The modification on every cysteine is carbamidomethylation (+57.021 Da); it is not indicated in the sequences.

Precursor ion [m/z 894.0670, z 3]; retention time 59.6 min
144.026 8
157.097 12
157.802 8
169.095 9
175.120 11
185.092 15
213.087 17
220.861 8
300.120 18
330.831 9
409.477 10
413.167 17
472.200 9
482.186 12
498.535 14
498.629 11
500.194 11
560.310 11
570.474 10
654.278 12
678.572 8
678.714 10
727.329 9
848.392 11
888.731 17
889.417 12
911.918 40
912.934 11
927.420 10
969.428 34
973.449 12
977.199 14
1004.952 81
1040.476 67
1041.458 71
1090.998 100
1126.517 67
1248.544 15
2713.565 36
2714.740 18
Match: SPDEATAADQESEDDLSASRTSLER
Posterior probability: 0.90
Could also be: -
Mods: none
Monoisotopic mass: 2679.1744 Da
Organism: Homo sapiens
Order taken from the database: S1-P2, Q10-D15, L16-E24
Interpreted peaks:
y1: 175.120
y10 2+: 560.310
y16 2+: 911.918
y17 2+: 969.428
y18 2+: 1004.952
y19 2+: 1040.476
y20 2+: 1090.998
y21 2+: 1126.517
y23 2+: 1248.544
b2: 185.092
b3: 300.120
b5: 500.194
b5-H2O: 482.186
b7-H2O: 654.278
a2: 157.097
internal-PD: 213.087
internal-PDEA: 413.167

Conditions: organism=Homo sapiens. Conditions of this sample: method: Q Exactive, LC-MS/MS. Proteins were subjected to digestion with trypsin. Fragmentation method: HCD.